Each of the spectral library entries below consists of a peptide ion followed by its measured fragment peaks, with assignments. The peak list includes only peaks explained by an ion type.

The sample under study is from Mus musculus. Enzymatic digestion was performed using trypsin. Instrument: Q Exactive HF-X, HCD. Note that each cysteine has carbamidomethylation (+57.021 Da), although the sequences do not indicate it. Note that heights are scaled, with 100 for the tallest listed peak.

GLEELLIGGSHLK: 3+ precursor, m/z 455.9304
102.0554, 6% immonium E
110.0716, 3% immonium H
130.0864, 3% y1-NH3
143.1182, 100% a2
147.1127, 5% y1
171.1132, 27% b2
199.1810, 12% int. LL-CO
215.1393, 6% int. LE-CO
225.1236, 2% int. LE-H2O
227.1757, 7% int. LL
231.0973, 7% int. EE-CO
241.0819, 8% int. EE-H2O
243.1339, 9% int. LE
251.1519, 2% int. HL
259.0930, 22% int. EE
260.1962, 3% y2
299.6691, 6% y6^2
339.1403, 6% int. GGSH
354.1663, 16% int. LEE-H2O
356.2133, 10% y7^2
372.1769, 21% int. LEE
397.2561, 3% y3
412.7533, 2% y8^2
429.1986, 5% b4
484.2903, 3% y4
485.2588, 7% int. LEEL
514.2885, 3% a5
524.2723, 2% b5-H2O
524.8095, 2% y10-H2O^2
541.3099, 9% y5
542.2808, 6% b5
580.3237, 5% y6-H2O
598.3317, 89% y6
655.3641, 3% b6
711.4157, 38% y7
824.4999, 18% y8
937.5918, 6% y9
Estimated confidence: 99%

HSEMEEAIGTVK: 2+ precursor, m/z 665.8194
102.0552, 7% immonium E
110.0717, 100% immonium H
129.1024, 33% y1-H2O
130.0864, 12% y1-NH3
147.1132, 25% y1
225.0989, 39% b2
246.1812, 8% y2
404.2518, 17% y4
588.3708, 6% y6
656.8130, 56% p-H2O^2
814.3004, 15% b7
846.4515, 6% y8
927.3882, 9% b8
977.4875, 11% y9
1067.4465, 7% b10-H2O
1106.5421, 15% y10
1193.5735, 28% y11
Estimated confidence: 99%

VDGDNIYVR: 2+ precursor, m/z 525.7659
136.0759, 27% immonium Y
175.1193, 53% y1
187.1080, 45% a2
215.1030, 41% b2
272.1245, 7% b3
274.1875, 13% y2
437.2517, 54% y3
550.3368, 21% y4
664.3792, 41% y5
779.4040, 11% y6
836.4266, 100% y7
933.4459, 13% y8-H2O
951.4532, 99% y8
Estimated confidence: 99%

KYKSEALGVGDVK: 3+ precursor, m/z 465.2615
102.0556, 11% immonium E
129.1026, 100% y1-H2O
130.0866, 22% y1-NH3
136.0760, 17% immonium Y
147.1130, 41% y1
228.1714, 6% y2-H2O
246.1817, 51% y2
329.1465, 8% int. GVGD
418.2293, 20% y4
517.2998, 10% y5
566.2881, 6% b11-NH3^2
574.3200, 60% y6
633.3380, 6% y12^2
687.4034, 11% y7
690.3436, 5% b6-NH3
707.3726, 11% b6
Estimated confidence: 99%